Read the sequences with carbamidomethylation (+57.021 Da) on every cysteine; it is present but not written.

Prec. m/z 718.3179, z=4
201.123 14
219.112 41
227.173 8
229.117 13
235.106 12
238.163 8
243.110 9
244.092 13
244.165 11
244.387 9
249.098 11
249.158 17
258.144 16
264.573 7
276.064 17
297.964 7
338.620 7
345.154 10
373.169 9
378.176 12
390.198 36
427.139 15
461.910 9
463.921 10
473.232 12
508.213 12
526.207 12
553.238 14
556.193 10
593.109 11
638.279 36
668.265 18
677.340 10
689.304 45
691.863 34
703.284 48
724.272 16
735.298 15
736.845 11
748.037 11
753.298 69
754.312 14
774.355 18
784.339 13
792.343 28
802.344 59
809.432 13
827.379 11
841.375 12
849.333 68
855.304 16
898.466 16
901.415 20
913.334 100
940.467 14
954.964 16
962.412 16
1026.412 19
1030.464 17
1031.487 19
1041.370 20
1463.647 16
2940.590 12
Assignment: FAGNYDLVYLHCEVYLCDTM[Oxidation]NEK 90%
Modified residues: oxidation on M20; Formula: C126H184N30O41S3; Calculated mass: 2869.2397 Da; Precursor error: +1.0 ppm; Matched intensity: 44%; From protein: Uromodulin (UMOD, P07911); Position in protein: 555-577; Observed mass: 2869.242 Da
Ions assigned: 390.198 y3 +NEK, 638.279 y5 +TM[Oxidation], 753.298 y6 +D, 913.334 y7 +C, 1026.412 y8 +L, 219.112 b2 +FA, 553.238 b5 +GNY, 668.265 b6 +D, 841.375 b14++, 258.144 y2-H2O, 373.169 y3-NH3, 473.232 y4-CH4SO, 689.304 y6-CH4SO, 735.298 y6-H2O, 849.333 y13-NH3++, 243.110 internal AGN, 427.139 internal HCE, 526.207 internal HCEV

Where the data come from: Sample from Homo sapiens. The sample: material: urine; method: MStern blot, Q Exactive, 75 min gradient, DDA. For digestion, trypsin was used. The data were collected using HCD fragmentation.